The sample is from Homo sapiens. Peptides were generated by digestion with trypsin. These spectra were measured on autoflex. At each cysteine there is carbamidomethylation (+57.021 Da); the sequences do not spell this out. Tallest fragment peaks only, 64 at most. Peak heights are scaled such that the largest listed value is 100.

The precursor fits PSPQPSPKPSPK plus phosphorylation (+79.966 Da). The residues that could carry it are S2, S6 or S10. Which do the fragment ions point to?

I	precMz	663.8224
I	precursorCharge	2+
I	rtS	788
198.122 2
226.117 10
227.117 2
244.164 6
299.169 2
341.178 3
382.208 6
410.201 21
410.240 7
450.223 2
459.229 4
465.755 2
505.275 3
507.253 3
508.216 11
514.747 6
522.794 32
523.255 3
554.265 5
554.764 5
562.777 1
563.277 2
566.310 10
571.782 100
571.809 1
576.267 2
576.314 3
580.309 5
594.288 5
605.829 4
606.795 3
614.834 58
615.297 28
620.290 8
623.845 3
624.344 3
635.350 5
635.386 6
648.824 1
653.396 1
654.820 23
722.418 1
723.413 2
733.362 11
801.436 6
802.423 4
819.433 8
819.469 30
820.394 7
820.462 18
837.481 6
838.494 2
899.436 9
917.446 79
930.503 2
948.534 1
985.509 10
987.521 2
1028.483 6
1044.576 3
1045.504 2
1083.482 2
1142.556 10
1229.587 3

y(4) at 508.216, y(6) at 733.362 and b(8) at 819.433 can be matched with the modification on S10, but not with it on S6. Localization to S10 is in line with b(4) at 410.201, y(10)²⁺ at 571.782 and y(8) at 917.446; localization to S2 is not. The peptide is PSPQPSPKPS(ph)PK; the site is S10.

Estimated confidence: 0.99
Peak labels: 244.164 = y(2); 508.216 = y(4); 733.362 = y(6); 820.394 = y(7); 917.446 = y(8); 459.229 = y(8)²⁺; 1045.504 = y(9); 523.255 = y(9)²⁺; 1142.556 = y(10); 571.782 = y(10)²⁺; 1229.587 = y(11); 615.297 = y(11)²⁺; 410.201 = b(4); 507.253 = b(5); 594.288 = b(6); 819.433 = b(8); 1083.482 = b(10); 410.240 = y(4)-H3PO4; 635.386 = y(6)-H3PO4; 722.418 = y(7)-H3PO4; 819.469 = y(8)-H3PO4; 899.436 = y(8)-H2O; 450.223 = y(8)-H2O²⁺; 1028.483 = y(9)-NH3; 514.747 = y(9)-NH3²⁺; 1044.576 = y(10)-H3PO4; 522.794 = y(10)-H3PO4²⁺; 562.777 = y(10)-H2O²⁺; 566.310 = y(11)-H3PO4²⁺; 985.509 = b(10)-H3PO4; 382.208 = a(4); 614.834 = parent-H3PO4²⁺; 654.820 = parent-H2O²⁺; 198.122 = PQ-CO internal; 226.117 = PQ internal; 635.350 = PQPSPK internal